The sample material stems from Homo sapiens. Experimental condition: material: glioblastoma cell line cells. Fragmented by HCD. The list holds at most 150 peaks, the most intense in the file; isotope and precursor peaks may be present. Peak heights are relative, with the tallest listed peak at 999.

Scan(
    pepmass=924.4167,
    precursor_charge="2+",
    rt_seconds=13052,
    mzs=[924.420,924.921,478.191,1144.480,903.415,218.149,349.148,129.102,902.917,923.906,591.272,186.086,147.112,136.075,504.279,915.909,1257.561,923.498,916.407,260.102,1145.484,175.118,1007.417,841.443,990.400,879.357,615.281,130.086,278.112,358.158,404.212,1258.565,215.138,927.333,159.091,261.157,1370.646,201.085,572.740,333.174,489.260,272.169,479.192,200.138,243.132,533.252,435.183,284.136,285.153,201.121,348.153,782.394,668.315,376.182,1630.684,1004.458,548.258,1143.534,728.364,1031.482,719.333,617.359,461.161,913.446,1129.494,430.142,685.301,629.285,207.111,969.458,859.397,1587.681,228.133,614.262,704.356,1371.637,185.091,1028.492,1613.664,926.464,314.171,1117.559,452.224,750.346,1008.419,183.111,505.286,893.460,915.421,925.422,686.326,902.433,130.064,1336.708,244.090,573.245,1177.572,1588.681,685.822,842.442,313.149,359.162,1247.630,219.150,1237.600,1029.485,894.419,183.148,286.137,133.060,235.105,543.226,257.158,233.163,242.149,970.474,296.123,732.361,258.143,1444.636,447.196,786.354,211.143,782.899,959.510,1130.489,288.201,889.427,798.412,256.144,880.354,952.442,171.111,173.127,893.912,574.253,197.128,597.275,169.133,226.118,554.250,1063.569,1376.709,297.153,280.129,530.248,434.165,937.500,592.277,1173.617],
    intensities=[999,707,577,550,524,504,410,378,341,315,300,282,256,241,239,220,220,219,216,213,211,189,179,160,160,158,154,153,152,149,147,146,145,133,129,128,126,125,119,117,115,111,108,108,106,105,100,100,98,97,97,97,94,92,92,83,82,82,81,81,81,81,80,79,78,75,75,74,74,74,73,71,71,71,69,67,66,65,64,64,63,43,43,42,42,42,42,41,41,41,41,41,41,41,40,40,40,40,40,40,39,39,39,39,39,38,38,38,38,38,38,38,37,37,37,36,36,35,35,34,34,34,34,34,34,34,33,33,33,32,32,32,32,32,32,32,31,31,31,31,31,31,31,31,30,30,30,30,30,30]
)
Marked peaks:
147.112 → y1
218.149 → y2
333.174 → y3
404.212 → y4
533.252 → y5
719.333 → y6
879.357 → y7
1007.417 → y8
1144.480 → y9
572.740 → y9(2+)
1257.561 → y10
629.285 → y10(2+)
1370.646 → y11
685.822 → y11(2+)
750.346 → y12(2+)
859.397 → y14(2+)
278.112 → b2
349.148 → b3
478.191 → b4
591.272 → b5
704.356 → b6
969.458 → b8
1129.494 → b9
1444.636 → b11
1630.684 → b13
129.102 → y1-18
130.086 → y1-17
200.138 → y2-18
201.121 → y2-17
990.400 → y8-17
260.102 → b2-18
952.442 → b8-17
1613.664 → b13-17
915.421 → parent-18(2+)
915.909 → parent-17(2+)
924.420 → parent(2+)
201.085 → internal AE
215.138 → internal EL-28
243.132 → internal EL
314.171 → internal AEL
348.153 → internal FAE
159.091 → Imm-W
219.150 → y2+i
479.192 → b4+i
573.245 → y9(2+)+i
592.277 → b5+i
686.326 → y11(2+)+i
880.354 → y7+i
916.407 → parent-17(2+)+i
924.921 → parent(2+)+i
925.422 → parent(2+)+2i
1008.419 → y8+i
1130.489 → b9+i
1145.484 → y9+i
1258.565 → y10+i
Leading candidate: (carb)-SFAELLHQC(cam)WEADAK
Chance of being right: 99%
Runners-up: none close
Mods: carbamylation on the N-terminus and carbamidomethylation on C9
Formula: C81H118N22O26S
Monoisotopic mass: 1846.8308 Da
Explained intensity: 57%
Organism: Homo sapiens